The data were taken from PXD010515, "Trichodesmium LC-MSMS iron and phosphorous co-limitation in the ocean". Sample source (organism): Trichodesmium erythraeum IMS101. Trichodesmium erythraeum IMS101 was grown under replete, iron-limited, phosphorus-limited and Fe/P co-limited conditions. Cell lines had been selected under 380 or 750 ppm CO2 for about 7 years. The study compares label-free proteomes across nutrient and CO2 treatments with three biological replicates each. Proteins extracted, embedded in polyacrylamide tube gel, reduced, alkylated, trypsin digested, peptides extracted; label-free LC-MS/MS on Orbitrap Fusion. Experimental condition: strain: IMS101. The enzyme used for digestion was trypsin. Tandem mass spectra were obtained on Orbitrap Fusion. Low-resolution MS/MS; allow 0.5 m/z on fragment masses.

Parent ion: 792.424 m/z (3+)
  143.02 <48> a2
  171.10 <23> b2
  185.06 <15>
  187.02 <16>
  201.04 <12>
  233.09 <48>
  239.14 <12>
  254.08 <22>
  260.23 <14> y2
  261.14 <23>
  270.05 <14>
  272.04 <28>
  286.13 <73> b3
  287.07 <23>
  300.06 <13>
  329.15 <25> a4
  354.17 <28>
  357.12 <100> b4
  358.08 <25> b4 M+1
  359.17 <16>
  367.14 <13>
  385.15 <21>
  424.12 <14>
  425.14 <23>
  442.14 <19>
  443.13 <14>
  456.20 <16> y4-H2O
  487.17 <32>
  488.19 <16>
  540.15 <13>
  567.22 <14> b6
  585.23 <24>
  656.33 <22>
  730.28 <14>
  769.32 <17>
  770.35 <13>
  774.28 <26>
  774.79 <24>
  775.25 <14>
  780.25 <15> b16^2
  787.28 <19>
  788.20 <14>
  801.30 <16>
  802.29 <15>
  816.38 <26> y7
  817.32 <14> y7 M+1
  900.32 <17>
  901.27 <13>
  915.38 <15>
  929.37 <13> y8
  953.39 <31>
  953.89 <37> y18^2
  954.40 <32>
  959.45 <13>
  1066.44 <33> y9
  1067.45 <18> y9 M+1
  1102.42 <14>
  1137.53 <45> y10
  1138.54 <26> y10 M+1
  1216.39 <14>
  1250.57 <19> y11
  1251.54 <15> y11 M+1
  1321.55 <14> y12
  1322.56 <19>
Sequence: GIDALPSSLAEAIAHLNNNDVLK
Certainty: confident, 99%
Competing matches: n/a
Formula: C103H171N29O35; Bonds covered: 12 of 22; Taxon: Trichodesmium erythraeum; Precursor neutral mass: 2374.250 Da; Order not fixed by the main ion series: G1-I2, S7-E11, N17-V21, L22-K23